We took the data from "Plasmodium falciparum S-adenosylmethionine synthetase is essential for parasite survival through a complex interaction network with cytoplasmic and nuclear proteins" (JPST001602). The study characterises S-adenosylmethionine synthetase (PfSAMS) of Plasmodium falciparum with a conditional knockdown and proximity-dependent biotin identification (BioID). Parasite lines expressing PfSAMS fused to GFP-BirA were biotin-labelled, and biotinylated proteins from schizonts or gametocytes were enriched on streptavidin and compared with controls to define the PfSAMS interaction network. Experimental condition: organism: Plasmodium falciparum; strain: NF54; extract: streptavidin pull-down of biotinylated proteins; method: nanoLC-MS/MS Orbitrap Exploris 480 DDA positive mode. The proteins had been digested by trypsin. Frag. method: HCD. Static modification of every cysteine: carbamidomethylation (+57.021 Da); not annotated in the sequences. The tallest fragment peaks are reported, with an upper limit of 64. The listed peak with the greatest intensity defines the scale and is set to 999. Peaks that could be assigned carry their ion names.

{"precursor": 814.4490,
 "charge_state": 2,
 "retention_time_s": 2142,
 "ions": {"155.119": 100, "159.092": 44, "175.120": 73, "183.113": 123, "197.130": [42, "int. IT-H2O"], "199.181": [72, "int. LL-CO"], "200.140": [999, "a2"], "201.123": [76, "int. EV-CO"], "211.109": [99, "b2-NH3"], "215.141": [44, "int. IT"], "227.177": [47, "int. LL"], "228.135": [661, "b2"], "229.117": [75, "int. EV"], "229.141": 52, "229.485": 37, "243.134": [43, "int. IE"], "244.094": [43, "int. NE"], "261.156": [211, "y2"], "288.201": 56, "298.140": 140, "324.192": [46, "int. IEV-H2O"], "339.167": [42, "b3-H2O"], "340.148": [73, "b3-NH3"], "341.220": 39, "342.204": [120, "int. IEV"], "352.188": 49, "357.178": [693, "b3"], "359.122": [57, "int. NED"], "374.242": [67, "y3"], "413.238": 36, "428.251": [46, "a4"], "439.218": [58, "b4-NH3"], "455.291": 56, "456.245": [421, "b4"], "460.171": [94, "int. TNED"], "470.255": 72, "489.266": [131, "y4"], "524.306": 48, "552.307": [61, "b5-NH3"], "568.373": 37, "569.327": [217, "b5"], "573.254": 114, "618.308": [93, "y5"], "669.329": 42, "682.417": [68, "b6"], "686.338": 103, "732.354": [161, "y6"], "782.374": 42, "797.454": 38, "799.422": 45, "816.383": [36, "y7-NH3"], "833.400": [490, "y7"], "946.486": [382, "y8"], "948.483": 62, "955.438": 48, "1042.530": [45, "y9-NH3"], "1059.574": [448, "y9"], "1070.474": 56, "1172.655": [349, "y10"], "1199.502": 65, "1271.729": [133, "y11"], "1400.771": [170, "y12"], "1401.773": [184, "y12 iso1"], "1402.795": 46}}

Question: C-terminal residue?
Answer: K (lysine).

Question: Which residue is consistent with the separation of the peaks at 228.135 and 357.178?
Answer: The gap amounts to 129.043; the matching residue is glutamate (E) at residue mass 129.043.

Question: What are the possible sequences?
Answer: NIEVLLITNEDINK
Assignment confidence: firm

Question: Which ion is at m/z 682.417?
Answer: Ion: b6. m/z: 682.417. Corresponds to the first 6 residues (NIEVLL), charge 1+.